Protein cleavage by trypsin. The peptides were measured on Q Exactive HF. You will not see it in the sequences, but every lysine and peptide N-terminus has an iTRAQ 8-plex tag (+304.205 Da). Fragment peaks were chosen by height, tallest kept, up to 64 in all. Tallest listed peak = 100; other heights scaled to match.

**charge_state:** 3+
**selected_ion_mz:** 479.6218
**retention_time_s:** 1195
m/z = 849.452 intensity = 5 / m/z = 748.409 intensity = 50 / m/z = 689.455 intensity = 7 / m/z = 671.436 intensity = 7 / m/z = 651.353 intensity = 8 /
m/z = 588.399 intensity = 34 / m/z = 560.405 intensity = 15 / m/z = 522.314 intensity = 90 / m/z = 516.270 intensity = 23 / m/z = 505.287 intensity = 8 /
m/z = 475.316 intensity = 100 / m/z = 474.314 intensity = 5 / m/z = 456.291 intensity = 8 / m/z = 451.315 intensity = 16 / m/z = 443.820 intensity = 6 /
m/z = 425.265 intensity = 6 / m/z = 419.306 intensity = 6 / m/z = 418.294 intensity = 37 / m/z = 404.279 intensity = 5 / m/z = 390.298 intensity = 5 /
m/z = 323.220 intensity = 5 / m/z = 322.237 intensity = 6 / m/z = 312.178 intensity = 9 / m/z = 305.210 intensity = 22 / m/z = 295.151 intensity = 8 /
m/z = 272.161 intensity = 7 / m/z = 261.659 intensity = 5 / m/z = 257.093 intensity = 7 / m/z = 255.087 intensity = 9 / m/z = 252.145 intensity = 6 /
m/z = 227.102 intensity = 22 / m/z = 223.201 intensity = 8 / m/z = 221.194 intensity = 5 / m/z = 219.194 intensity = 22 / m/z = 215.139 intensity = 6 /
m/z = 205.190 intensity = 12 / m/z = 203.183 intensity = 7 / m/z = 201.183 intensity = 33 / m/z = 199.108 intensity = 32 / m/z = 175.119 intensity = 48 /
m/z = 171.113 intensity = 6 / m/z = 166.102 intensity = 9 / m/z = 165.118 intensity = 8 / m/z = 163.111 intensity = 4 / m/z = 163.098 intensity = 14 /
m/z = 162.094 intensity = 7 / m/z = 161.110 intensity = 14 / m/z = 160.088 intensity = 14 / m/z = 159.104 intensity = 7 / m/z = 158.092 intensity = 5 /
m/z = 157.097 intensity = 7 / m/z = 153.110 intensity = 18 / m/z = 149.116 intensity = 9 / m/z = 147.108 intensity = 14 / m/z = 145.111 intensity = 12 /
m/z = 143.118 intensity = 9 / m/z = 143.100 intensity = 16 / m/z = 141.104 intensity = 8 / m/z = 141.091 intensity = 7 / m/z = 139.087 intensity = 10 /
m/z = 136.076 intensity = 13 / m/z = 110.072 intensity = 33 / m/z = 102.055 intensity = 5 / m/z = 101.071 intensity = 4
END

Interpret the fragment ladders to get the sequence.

Neutral precursor mass: 1435.844 Da, from m/z 479.6218 at charge 3+.

y series | from C-terminus | start H2O + H+ (19.018):
y1 175.119: +156.101 = R
y2 312.178: +137.059 = H
y3 425.265: +113.087 = L/I
y4 522.314: +97.049 = P
y5 651.353: +129.039 = E
y6 748.409: +97.056 = P
y7 849.452: +101.043 = T
End of the y ladder to MH+: 587.40 = a gap (residues unknown)

b series from the N-terminal end, starting value H+ (1.007):
b1 418.294: +417.287 = L/I with the terminal +304.21
b2 475.316: +57.022 = G
b3 588.399: +113.083 = L/I
b4 689.455: +101.056 = T

Assigned peptide LGITPEPLHR, theoretical mass 1435.845 Da. The steps do not tell L from I, so the letters chosen there are not shown by the ladders.

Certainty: confident
Explained peaks: E immonium at 102.06; H immonium at 110.07; internal GI-CO at 143.12; y1-NH3 at 158.09; internal GI at 171.11; y1 at 175.12; internal TP at 199.11; internal IT at 215.14; internal PE at 227.10; y4 2+ at 261.66; internal GIT at 272.16; y2-NH3 at 295.15; tag ion at 305.21; y2 at 312.18; a1 at 390.30; b1 at 418.29; y3 at 425.27; b2 at 475.32; y4-NH3 at 505.29; y4 at 522.31; a3 at 560.41; b3 at 588.40; y5 at 651.35; b4-H2O at 671.44; b4 at 689.46; y6 at 748.41; y7 at 849.45